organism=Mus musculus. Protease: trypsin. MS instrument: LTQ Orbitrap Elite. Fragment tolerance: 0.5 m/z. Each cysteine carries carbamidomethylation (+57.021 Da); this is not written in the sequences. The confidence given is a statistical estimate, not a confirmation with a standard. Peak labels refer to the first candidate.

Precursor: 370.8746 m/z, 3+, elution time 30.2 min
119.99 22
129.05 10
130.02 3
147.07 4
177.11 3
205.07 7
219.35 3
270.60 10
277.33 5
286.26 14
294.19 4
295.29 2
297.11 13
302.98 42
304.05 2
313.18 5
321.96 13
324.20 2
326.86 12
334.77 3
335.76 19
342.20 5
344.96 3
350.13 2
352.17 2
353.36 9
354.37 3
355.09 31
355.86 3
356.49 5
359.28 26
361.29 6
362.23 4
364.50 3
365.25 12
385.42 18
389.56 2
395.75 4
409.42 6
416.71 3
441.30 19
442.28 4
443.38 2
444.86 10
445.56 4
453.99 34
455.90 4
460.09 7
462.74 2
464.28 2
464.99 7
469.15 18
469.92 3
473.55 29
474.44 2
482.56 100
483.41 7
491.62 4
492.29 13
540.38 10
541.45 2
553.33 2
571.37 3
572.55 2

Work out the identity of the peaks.
147.07 is y1 +K; 294.19 is y2 +F; 441.30 is y3 +F; 540.38 is y4 +V; 270.60 is y4++; 385.42 is y6++ +TK; 453.99 is y7++ +H; 302.98 is y7+++; 482.56 is y8++ +G; 205.07 is b2 +FG; 342.20 is b3 +H; 571.37 is b5 +TK; 286.26 is b5++; 335.76 is b6++ +V; 129.05 is y1-H2O; 365.25 is precursor-H2O+++; 442.28 is y3 M+1; 541.45 is y4 M+1

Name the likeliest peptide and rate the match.
FGHTKVFFK, 0.99

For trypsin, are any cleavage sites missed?
Total missed: 1 (after K5).

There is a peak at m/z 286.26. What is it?
m/z 286.26 is identified as b5++, representing the first 5 residues (FGHTK), charge 2+.

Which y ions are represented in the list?
y1, y2, y3, y4, y6, y7 and y8.

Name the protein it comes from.
Myosin-2 (Myh2, G3UW82), residues 765 to 773; it is shared, with other genes numbering 8.